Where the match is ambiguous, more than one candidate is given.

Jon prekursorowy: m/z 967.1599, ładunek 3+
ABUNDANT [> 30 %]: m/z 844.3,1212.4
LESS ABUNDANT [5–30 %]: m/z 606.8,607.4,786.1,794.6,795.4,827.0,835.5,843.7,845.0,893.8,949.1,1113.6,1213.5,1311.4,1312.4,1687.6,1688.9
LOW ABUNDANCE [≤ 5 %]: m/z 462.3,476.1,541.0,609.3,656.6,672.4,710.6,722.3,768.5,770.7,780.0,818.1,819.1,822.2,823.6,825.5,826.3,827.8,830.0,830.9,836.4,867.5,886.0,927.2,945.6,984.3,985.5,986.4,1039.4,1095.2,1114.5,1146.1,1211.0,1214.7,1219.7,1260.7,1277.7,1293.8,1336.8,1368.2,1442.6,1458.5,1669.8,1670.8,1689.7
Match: N[Deamidated]LSIIKESVEVNNFVPEYLTFDAEK, probability 25%
Observed mass: 2898.458 Da
Peak identities: y10++ at 606.8; b11++ at 607.4; y5 at 609.3; b14-H2O++ at 786.1; b14++ at 794.6; b15-H2O++ or y14-NH3++ at 835.5; y14++ at 843.7; y8 at 986.4; b20++ at 1146.1; y10 at 1212.4; b21++ at 1219.7; y11 at 1311.4; b24-H2O++ at 1368.2; y12 at 1458.5; b15 at 1687.6

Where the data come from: Taxonomy: Bacillus subtilis subsp. subtilis. Affinity and gel-filtration purified TatAyCy complex separated by SDS-PAGE; excised band destained, in-gel trypsin digested, peptides eluted by sonication; GeLC-MS/MS on LTQ Orbitrap. The proteins were cleaved with trypsin. How were the spectra acquired? On LTQ Orbitrap, using CID. MS2 resolution: low (0.5 m/z tolerance).